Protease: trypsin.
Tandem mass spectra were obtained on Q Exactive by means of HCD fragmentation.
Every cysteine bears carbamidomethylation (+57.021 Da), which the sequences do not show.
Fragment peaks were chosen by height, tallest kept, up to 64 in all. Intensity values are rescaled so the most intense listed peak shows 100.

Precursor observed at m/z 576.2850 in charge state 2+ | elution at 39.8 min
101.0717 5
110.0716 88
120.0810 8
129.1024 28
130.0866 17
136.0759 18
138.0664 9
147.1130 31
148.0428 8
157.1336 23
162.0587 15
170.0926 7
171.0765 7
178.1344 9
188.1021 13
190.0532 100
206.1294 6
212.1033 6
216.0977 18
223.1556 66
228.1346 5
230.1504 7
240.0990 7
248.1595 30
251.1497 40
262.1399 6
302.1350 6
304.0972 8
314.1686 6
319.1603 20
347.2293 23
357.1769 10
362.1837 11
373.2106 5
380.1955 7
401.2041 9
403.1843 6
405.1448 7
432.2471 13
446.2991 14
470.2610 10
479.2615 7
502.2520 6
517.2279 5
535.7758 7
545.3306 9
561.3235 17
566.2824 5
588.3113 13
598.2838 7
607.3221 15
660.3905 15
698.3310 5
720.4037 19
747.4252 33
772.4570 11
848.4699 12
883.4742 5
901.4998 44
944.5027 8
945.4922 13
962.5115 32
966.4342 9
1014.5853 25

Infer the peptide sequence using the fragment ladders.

A precursor at m/z 576.2850 with charge 2+ means a neutral mass of 1150.555 Da.

The y series is read from the C-terminus and starts from water plus a proton (19.018):
y1 147.1130: +128.0952 = K
y2 248.1595: +101.0465 = T
y3 347.2293: +99.0698 = V
y4 446.2991: +99.0698 = V
y5 561.3235: +115.0244 = D
y6 660.3905: +99.0670 = V
y7 747.4252: +87.0347 = S
y8 848.4699: +101.0447 = T
y9 962.5115: +114.0416 = N
Subtract the last y ion from the whole peptide (MH+): 189.05 = M(+15.99) with the terminal +42.01

b-ion ladder, read starting at the N-terminus, from a single proton (1.007):
b1 190.0532: +189.0459 = M(+15.99) with the terminal +42.01
b2 304.0972: +114.0440 = N
b3 405.1448: +101.0476 = T

Peptide matched to the spectrum: [Acetyl]-M[Oxidation]NTSVDVVTK, computed mass 1150.554 Da.

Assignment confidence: 0.99
Explained peaks: 190.05 b1, 747.43 y7, 962.51 y9, 147.11 y1, 248.16 y2, 129.10 y1-H2O, 347.23 y3, 561.32 y5, 130.09 y1-NH3, 162.06 a1, 660.39 y6, 446.30 y4, 945.49 y9-NH3, 848.47 y8, 401.20 internal SVDV, 304.10 b2, 944.50 y9-H2O, 240.10 b2-CH4SO, 230.15 y2-H2O, 405.14 b3, 302.14 internal SVD, 314.17 internal VDV, 403.18 internal TSVD
Likely also present: HIEVQLLGDK, 2+, precursor 576.33. Ions: 251.15 b2, 262.14 y2, 319.16 y3, 380.20 b3, 432.25 y4, 479.26 b4, 545.33 y5, 607.32 b5, 720.40 b6, 772.46 y7, 901.50 y8, 1014.59 y9